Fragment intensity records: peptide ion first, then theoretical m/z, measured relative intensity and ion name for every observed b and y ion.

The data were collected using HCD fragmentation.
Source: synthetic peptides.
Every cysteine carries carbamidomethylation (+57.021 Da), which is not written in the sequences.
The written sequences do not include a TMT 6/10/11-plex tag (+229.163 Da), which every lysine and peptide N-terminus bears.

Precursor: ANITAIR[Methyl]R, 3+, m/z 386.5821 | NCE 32
173.12 2 y2^2
175.12 58 y1
229.66 4 y3^2
265.18 6 y4^2
301.21 14 b1
315.71 8 y5^2
345.24 4 y2
372.25 17 y6^2
415.25 100 b2
429.27 13 y7^2
458.32 5 y3
492.31 17 b7^2
528.33 37 b3
529.36 18 y4
629.38 9 b4
630.40 11 y5
700.42 14 b5
813.50 5 b6

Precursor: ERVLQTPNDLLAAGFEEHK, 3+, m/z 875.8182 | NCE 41
257.17 11 y2^2
258.16 9 b2^2
307.69 2 b3^2
359.21 13 b1
364.24 5 b4^2
376.28 59 y1
428.27 10 b5^2
478.79 9 b6^2
513.33 31 y2
515.31 12 b2
527.32 3 b7^2
584.34 15 b8^2
614.38 5 b3
641.85 100 b9^2
698.39 7 b10^2
727.47 12 b4
754.94 3 b11^2
771.42 6 y4
790.45 1 b12^2
855.52 10 b5
918.49 2 y5
956.57 6 b6
975.51 5 y6
1046.55 4 y7
1117.58 3 y8
1167.67 3 b8
1230.67 1 y9
1282.70 26 b9
1395.78 2 b10

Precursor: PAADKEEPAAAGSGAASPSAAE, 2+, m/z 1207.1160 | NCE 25
290.13 2 y3
398.26 2 b2
469.30 3 b3
474.22 56 y5
561.25 20 y6
584.32 26 b4
632.29 5 y7
703.33 2 y8
755.42 6 b11^2
760.35 4 y9
783.93 3 b12^2
827.45 3 b13^2
847.38 4 y10
855.96 6 b14^2
891.48 20 b15^2
904.40 9 y11
926.99 43 b16^2
970.51 100 b17^2
975.44 7 y12
1019.04 2 b18^2
1046.47 3 y13
1062.55 14 b19^2
1070.62 7 b6
1098.07 47 b20^2
1133.59 62 b21^2
1199.67 21 b7
1214.56 11 y15
1367.76 5 b9
1438.79 4 b10
1509.83 6 b11

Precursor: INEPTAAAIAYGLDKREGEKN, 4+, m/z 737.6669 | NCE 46
133.06 3 y1
343.25 33 b1
440.27 13 y7^3
457.30 47 b2
490.32 8 y2
516.30 2 y9^3
586.34 100 b3
619.36 2 y3
659.90 13 y7^2
676.38 8 y4
683.39 5 b4
717.41 1 y8^2
773.95 1 y9^2
784.44 19 b5
802.46 3 y10^2
805.43 5 y5
855.48 17 b6
883.99 2 y11^2
919.51 4 y12^2
926.51 13 b7
961.53 1 y6
976.05 1 y13^2
997.55 9 b8
1011.57 1 y14^2

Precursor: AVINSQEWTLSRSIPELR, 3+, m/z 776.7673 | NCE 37
175.12 46 y1
288.20 100 y2
301.21 26 b1
400.28 27 b2
417.25 1 y3
479.28 2 y8^2
513.36 18 b3
514.30 16 y4
535.82 1 y9^2
627.40 18 b4
679.38 15 y11^2
714.43 15 b5
743.90 2 y12^2
807.94 7 b12^2
842.49 8 b6
851.45 15 y14^2
908.00 9 b14^2
956.53 2 b15^2
965.01 5 y16^2
971.54 16 b7
1014.55 4 y17^2
1021.05 28 b16^2
1077.59 8 b17^2
1157.62 2 b8

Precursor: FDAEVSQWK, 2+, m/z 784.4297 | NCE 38
376.28 100 y1
377.24 20 b1
492.27 98 b2
562.36 53 y2
563.30 15 b3
690.41 17 y3
692.35 74 b4
777.45 49 y4
791.41 34 b5
876.51 24 y5
878.45 19 b6
1076.59 17 y7

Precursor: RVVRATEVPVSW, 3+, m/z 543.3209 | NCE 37
205.10 82 y1
292.13 89 y2
370.76 2 b4^2
386.27 3 b1
456.80 3 b6^2
488.25 2 y4
521.32 100 b7^2
570.86 98 b8^2
619.38 84 b9^2
668.92 93 b10^2
712.43 36 b11^2
1041.64 1 b7